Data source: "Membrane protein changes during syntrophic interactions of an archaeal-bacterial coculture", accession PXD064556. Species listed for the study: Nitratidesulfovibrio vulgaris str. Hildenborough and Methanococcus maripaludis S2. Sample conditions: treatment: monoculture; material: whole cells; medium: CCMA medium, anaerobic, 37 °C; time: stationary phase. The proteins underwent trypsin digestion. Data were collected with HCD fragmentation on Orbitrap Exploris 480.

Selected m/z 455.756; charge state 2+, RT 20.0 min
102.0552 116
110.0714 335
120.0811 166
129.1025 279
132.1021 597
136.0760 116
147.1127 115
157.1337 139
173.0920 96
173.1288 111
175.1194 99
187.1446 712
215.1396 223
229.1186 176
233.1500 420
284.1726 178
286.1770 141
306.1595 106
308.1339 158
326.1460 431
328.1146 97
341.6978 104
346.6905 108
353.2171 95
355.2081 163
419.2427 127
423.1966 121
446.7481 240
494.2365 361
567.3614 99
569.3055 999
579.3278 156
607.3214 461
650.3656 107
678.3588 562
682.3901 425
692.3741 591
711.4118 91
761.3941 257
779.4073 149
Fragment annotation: y1 +L (132.1021), y2 +T (233.1500), b3 +TSH (326.1460), b4 +P (423.1966), b5 +A (494.2365), b6 +I (607.3214), b7 +A (678.3588), b8 +T (779.4073), y2-H2O (215.1396), y3-H2O (286.1770), b3-H2O (308.1339), b8-H2O (761.3941), a6 (579.3278), a7 (650.3656), prec-H2O(2+) (446.7481), internal AT (173.0920), internal HPA (306.1595), internal PAIA (353.2171), internal HPAI (419.2427), imm. H (110.0714)
Proposed peptide: TSHPAIATL (prob. 99%)
Chemical formula: C40H67N11O13
Calculated monoisotopic mass: 909.4920 Da
Intensity explained: 51%
Bond coverage: 6 of 8
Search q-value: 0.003
From protein: Methenyltetrahydromethanopterin cyclohydrolase (mch, Q6LY02)
Residues: 84-92
Measured neutral mass: 909.497 Da